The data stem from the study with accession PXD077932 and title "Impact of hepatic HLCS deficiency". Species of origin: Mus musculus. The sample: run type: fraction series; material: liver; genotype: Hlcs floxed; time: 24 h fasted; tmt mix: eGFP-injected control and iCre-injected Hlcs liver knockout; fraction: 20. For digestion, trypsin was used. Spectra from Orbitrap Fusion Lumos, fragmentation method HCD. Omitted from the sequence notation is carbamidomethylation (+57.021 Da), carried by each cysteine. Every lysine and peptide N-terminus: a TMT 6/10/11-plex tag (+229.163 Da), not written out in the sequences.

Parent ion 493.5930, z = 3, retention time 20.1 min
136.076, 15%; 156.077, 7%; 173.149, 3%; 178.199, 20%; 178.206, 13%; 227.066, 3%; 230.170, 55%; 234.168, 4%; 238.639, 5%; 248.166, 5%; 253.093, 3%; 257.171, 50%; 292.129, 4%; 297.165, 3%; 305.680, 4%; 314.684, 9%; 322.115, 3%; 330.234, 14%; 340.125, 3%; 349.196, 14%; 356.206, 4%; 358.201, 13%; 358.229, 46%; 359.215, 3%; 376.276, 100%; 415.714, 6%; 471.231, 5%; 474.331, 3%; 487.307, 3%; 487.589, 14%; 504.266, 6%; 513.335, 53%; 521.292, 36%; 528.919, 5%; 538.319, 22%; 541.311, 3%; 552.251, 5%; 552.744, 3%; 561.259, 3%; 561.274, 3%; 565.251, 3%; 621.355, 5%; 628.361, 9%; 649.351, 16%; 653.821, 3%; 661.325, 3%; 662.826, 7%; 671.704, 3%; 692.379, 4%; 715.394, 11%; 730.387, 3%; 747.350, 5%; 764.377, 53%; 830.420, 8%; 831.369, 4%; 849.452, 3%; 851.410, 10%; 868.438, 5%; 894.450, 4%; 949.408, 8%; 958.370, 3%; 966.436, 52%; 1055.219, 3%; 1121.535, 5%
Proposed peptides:
* QYQDSDHK	0.99
Chemical formula: C58[13C]8H101N15[15N]2O21
Intensity explained: 80%
Measured neutral mass: 1477.757 Da
Fragment ions: 376.276 = y1, 230.170 = tag ion, 513.335 = y2, 764.377 = b4, 966.436 = b6, 257.171 = y2++, 358.229 = b1, 521.292 = b2, 649.351 = b3, 136.076 = imm(Y), 487.589 = precursor-H2O+++, 330.234 = a1, 349.196 = y4-H2O++, 358.201 = y4++, 715.394 = y4, 851.410 = b5, 314.684 = y3++, 628.361 = y3, 830.420 = y5, 949.408 = b6-NH3, 415.714 = y5++, 504.266 = b2-NH3, 621.355 = a3, 552.251 = b7++, 747.350 = b4-NH3, 1121.535 = y7, 471.231 = y6-NH3++, 305.680 = y3-H2O++, 292.129 = YQ internal, 253.093 = DH internal, 561.274 = y7++, 340.125 = SDH internal, 322.115 = SDH-H2O internal